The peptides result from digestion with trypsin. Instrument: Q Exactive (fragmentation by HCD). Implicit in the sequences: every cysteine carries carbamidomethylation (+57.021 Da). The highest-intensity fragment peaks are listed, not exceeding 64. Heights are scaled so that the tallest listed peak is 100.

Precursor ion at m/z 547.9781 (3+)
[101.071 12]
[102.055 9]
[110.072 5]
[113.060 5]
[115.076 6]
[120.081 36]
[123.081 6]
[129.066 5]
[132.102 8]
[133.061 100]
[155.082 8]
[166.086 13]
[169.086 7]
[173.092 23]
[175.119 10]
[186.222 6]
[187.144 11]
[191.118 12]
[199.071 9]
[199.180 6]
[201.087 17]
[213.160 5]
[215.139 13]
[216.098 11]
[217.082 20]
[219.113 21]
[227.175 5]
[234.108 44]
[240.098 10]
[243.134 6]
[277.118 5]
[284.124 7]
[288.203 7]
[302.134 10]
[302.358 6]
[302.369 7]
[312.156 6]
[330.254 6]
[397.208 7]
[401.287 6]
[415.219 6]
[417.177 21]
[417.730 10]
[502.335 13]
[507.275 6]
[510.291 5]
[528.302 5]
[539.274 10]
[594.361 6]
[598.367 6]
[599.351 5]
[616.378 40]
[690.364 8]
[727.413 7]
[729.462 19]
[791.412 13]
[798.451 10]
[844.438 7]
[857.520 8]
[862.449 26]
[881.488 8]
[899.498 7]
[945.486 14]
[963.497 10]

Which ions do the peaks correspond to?
101.071	Imm-Q
102.055	Imm-E
173.092	a2
175.119	y1
201.087	b2
284.124	b3-18
288.203	y2
302.134	b3
397.208	b4-18
401.287	y3
415.219	b4
502.335	y4
510.291	b5-18
528.302	b5
598.367	y5-18
599.351	y5-17
616.378	y5
729.462	y6
857.520	y7

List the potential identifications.
#1 AETLLEQQLNTLLR | 0.99

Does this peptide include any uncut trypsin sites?
None present.

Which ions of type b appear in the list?
b2, b3, b4 and b5.

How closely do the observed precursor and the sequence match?
The calculated m/z comes out at 547.9772, for an error of +1.7 ppm.